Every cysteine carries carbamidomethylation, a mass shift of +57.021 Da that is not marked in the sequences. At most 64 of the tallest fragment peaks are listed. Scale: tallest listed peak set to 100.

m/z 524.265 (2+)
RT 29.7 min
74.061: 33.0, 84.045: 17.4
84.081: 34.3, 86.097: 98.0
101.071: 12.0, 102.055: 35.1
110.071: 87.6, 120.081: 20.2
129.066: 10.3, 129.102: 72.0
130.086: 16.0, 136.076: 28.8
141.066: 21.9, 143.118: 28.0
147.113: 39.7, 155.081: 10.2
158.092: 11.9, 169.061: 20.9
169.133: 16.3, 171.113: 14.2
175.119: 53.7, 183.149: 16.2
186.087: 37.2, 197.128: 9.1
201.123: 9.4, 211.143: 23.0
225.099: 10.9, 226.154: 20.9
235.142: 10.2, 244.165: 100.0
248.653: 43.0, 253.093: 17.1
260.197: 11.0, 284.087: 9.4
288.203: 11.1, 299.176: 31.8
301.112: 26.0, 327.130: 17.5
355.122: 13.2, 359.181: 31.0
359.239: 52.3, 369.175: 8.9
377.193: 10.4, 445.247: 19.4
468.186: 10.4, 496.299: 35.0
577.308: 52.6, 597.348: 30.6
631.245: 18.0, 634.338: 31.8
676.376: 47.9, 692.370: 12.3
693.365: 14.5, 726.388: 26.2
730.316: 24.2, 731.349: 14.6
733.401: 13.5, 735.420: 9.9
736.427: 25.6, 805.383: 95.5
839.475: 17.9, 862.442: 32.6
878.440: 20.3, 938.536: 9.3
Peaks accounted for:
L/I immonium 86.097
y1-H2O 129.102
y5 577.308
y1 147.113
b2 186.087
K-NH3 immonium 84.081
T immonium 74.061
y8 862.442
y6 634.338
b3 301.112
b2-NH3 169.061
y1-NH3 130.086
a2 158.092
y2 260.197
b3-NH3 284.087
Assignment: ANDLGTTDLK
Estimated confidence: 90%
PTMs: none
Formula: C43H74N12O18
Calculated mass: 1046.5244 Da
Matched intensity: 30%
Bonds covered: 6 of 9
Precursor neutral mass: 1046.515 Da
Residues the ladder does not order: A1-N2, T6-D8
Likely interfering peptide: TNDHYVIETHALR [z=3] - y1 175.119, y2 288.203, y3 359.239, y4 496.299, y5 597.348, b5 631.245, y6 726.388, b6 730.316, y7 839.475, y8 938.536

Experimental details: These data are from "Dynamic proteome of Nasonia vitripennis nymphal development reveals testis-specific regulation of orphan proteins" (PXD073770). Sample source (organism): Nasonia vitripennis. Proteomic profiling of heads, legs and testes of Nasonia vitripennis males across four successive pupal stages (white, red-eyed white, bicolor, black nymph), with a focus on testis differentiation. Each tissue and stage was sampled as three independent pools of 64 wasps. The peptides come from proteins digested with trypsin. Instrument | Q Exactive HF.